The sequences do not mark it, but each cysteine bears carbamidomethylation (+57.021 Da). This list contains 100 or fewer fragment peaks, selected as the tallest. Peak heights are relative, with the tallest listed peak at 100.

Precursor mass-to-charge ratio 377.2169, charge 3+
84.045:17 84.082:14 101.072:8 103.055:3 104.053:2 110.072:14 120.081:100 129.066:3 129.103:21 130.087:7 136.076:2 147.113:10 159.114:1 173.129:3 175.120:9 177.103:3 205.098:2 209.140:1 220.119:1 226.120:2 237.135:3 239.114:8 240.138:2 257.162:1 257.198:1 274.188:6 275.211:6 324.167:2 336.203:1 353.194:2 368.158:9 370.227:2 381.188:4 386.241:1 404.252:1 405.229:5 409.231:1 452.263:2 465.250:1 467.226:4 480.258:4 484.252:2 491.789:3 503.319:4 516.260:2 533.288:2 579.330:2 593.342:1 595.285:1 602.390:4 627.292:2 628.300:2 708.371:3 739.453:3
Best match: FGSVHVVEKK
Assignment confidence: 0.99
Alternative assignments: none
PTMs: none
Chemical formula: C52H84N14O14
Theoretical neutral mass: 1128.6291 Da
Precursor mass error: -0.2 ppm
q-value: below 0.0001
Source protein: Pentacotripeptide-repeat region of PRORP domain-containing protein (LtaPh_2904451, A0A640KL19)
Residues the ladder does not order: S3-V4
Peaks accounted for:
ion	m/z
immonium E-H2O	84.045
immonium K-NH3	84.082
immonium H	110.072
immonium F	120.081
y1-H2O	129.103
y1-NH3	130.087
y1	147.113
a2	177.103
b2	205.098
int(VH-CO)	209.140
int(VH)	237.135
y2-H2O	257.198
y2	275.211
int(SVH)	324.167
int(VHV)	336.203
y6^2+	370.227
int(GSVH)	381.188
y3-H2O	386.241
y3	404.252
int(HVVE)	465.250
y9^2+	491.789
y4	503.319
y5	602.390
y6	739.453
Likely interfering peptide: THEVQQMVR [z=3] - y1 175.120, b2 239.114, y2 274.188, b3 368.158, y3 405.229, b4 467.226, y4 533.288, b5 595.285

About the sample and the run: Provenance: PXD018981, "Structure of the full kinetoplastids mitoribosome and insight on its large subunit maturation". The study's record names Leishmania tarentolae and Trypanosoma cruzi cruzi. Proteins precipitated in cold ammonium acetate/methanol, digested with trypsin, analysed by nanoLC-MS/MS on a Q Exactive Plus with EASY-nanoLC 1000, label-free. Protease for the digest: trypsin.